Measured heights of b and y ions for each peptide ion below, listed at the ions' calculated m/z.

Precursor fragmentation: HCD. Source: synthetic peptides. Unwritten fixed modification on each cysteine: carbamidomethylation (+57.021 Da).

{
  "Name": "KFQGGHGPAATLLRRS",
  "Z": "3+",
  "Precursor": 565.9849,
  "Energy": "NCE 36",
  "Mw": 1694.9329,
  "MZ": [106.050, 262.151, 276.171, 328.169, 356.680, 404.229, 440.725, 492.801, 518.272, 521.312, 589.841, 618.352, 646.863, 655.331, 710.892, 717.902, 784.426, 984.595],
  "rel": [7.9, 5.3, 14.5, 2.6, 2.6, 6.6, 2.6, 10.5, 3.9, 34.2, 18.4, 17.1, 100.0, 2.6, 86.9, 1.3, 79.0, 1.3],
  "assignment": ["y1", "y2", "b2", "b6 2+", "b7 2+", "b3", "b9 2+", "y9 2+", "b5", "y10 2+", "y11 2+", "y12 2+", "y13 2+", "b6", "y14 2+", "b14 2+", "y15 2+", "y9"]
}

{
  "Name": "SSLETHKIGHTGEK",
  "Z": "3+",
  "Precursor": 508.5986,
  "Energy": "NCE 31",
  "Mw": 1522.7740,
  "MZ": [147.113, 175.071, 276.155, 286.145, 288.155, 314.656, 333.177, 371.198, 417.198, 434.225, 435.246, 448.745, 477.256, 503.775, 545.786, 554.299, 571.283, 596.309, 618.820, 628.305, 655.305, 675.362, 689.341, 718.878, 741.389, 783.400, 869.484, 1006.543, 1107.591],
  "rel": [6.0, 24.0, 1.0, 2.0, 2.0, 2.0, 4.0, 2.0, 2.0, 9.0, 6.0, 2.0, 1.0, 19.0, 5.0, 36.0, 4.0, 1.0, 49.0, 19.0, 2.0, 100.0, 7.0, 35.0, 18.0, 2.0, 10.0, 2.0, 1.0],
  "assignment": ["y1", "b2", "y2", "y5 2+", "b3", "y6 2+", "y3", "y7 2+", "b4", "y4", "y8 2+", "b8 2+", "b9 2+", "y9 2+", "b10 2+", "y10 2+", "y5", "b11 2+", "y11 2+", "y6", "b6", "y12 2+", "b13 2+", "y13 2+", "y7", "b7", "y8", "y9", "y10"]
}

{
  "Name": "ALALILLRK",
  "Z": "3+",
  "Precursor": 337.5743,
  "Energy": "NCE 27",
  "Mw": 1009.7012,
  "MZ": [147.113, 185.128, 256.166, 265.195, 303.214, 321.737, 369.250, 378.279, 413.797, 416.298, 470.339, 529.382, 642.466, 755.550, 826.587],
  "rel": [3.0, 57.0, 5.0, 3.0, 6.0, 27.0, 2.0, 23.0, 48.0, 34.0, 10.0, 100.0, 95.0, 17.0, 6.0],
  "assignment": ["y1", "b2", "b3", "y4 2+", "y2", "y5 2+", "b4", "y6 2+", "y7 2+", "y3", "y8 2+", "y4", "y5", "y6", "y7"]
}

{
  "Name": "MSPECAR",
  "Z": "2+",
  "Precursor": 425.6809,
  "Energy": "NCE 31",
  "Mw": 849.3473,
  "MZ": [175.119, 219.080, 246.156, 316.645, 360.161, 406.187, 535.229, 632.282, 719.314],
  "rel": [12.0, 13.0, 2.0, 100.0, 4.0, 19.0, 29.0, 68.0, 19.0],
  "assignment": ["y1", "b2", "y2", "y5 2+", "y6 2+", "y3", "y4", "y5", "y6"]
}

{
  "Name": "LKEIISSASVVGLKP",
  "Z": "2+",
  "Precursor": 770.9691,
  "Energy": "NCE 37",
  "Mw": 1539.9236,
  "MZ": [116.071, 242.186, 244.166, 371.229, 414.271, 484.313, 513.340, 597.397, 699.440, 857.509, 929.530, 944.541, 1028.599, 1057.625, 1170.709, 1184.688, 1299.752],
  "rel": [24.0, 78.0, 35.0, 100.0, 18.0, 37.0, 12.0, 9.0, 4.0, 5.0, 8.0, 18.0, 5.0, 19.0, 5.0, 5.0, 7.0],
  "assignment": ["y1", "b2", "y2", "b3", "y4", "b4", "y5", "b5", "y7", "y9", "b9", "y10", "b10", "y11", "y12", "b12", "y13"]
}